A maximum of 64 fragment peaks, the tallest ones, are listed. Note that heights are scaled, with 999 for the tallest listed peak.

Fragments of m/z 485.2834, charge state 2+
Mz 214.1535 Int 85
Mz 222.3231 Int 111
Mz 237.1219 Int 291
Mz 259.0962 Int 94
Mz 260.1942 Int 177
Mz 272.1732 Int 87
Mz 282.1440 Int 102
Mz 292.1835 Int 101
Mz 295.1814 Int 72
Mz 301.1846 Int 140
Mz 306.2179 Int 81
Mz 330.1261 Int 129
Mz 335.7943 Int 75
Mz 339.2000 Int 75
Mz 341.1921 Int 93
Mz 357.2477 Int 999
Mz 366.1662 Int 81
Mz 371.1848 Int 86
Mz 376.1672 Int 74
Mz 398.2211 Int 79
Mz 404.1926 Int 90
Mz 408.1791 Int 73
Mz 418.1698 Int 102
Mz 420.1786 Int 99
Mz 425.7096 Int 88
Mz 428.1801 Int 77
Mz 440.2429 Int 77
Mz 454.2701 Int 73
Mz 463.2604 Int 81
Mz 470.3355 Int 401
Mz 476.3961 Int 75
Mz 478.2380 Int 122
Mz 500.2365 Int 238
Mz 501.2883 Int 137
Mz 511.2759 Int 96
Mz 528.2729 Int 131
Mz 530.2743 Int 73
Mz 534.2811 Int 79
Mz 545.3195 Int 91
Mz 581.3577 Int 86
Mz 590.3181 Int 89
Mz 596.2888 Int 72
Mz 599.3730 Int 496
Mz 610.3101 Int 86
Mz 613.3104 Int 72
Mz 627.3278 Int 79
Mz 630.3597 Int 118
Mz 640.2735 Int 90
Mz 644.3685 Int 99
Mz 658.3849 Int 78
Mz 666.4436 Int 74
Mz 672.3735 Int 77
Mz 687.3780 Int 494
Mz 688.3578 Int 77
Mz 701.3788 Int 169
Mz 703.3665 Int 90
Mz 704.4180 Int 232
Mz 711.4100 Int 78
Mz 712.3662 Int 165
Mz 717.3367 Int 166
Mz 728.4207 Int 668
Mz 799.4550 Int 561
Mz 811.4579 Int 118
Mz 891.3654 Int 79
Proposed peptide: [+57.0215]-LAEEIPLK
Conf.: very likely
Formula: C44H76N10O14
Calculated monoisotopic mass: 968.5542 Da
Share of listed intensity explained: 41%
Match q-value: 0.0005
Observed mass: 968.552 Da
Residues the ladder does not order: L7-K8
Labelled peaks: a2 (214.15); y2 (260.19); internal AEE (330.13); y3 (357.25); y4 (470.34); b4 (500.24); y5-H2O (581.36); y5 (599.37); b5 (613.31); y6 (728.42); y7 (799.46)

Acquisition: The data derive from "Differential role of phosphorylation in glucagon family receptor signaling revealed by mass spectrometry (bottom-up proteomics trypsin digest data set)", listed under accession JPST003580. Species of origin: Homo sapiens. Sample details: strain: FreeStyle 293-F; material: cells; treatment: biotinylated GCGR antagonist; dose: 1 µM; time: 10 min. Proteolysis was carried out with trypsin.